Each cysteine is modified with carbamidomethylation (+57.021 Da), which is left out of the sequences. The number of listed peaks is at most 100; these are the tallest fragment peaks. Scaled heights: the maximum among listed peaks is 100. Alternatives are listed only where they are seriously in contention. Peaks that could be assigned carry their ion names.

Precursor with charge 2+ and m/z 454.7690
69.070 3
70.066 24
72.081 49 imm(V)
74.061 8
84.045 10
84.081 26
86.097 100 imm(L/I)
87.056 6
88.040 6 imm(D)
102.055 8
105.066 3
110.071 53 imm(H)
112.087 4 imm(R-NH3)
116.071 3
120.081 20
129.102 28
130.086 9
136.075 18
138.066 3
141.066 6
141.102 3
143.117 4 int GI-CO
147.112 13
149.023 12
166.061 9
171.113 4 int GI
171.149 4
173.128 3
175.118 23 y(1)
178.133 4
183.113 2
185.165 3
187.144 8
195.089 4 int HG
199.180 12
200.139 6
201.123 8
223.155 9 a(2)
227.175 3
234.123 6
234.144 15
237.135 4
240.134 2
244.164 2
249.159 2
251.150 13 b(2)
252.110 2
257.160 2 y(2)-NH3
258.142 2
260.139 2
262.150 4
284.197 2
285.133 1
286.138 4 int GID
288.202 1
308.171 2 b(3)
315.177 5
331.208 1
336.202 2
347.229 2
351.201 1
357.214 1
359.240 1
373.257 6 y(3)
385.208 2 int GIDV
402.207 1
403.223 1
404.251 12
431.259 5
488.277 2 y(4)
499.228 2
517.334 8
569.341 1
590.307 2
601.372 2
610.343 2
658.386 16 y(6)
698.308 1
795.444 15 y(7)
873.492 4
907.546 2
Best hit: LHGIDVVR (0.99)
Bonds covered: 6 of 7; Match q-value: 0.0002; Residues the ladder does not order: none

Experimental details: The sample originates from Schistosoma mansoni. Sample conditions: material: male posterior third (back end); time: adult, 45 days after mouse infection; sex: male. Proteolysis was carried out with trypsin.